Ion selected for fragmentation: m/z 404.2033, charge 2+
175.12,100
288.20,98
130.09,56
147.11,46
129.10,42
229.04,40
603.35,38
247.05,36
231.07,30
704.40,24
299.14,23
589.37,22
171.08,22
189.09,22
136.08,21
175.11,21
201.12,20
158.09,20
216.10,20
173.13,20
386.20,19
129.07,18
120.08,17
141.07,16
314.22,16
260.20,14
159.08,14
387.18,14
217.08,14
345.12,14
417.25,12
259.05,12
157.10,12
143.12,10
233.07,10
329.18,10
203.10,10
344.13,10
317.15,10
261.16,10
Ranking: no reliable match
Precursor neutral mass: 806.392 Da

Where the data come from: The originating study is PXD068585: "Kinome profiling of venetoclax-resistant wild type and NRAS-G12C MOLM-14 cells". Sample origin: Homo sapiens. The study asks how acute myeloid leukemia cells become resistant to venetoclax and gilteritinib, with RAS pathway stimulation as the suspected cause. Kinome profiling by multiplexed kinase inhibitor bead enrichment compared MOLM-14 cells with wild type or G12C-mutant NRAS, either treatment-naive or venetoclax resistant. Sample details: strain: MOLM-14; material: cells; genotype: NRAS G12C; extract: multiplexed kinase inhibitor bead enrichment. Protein cleavage by trypsin. The measurements used Q Exactive HF as the mass spectrometer and HCD for fragmentation.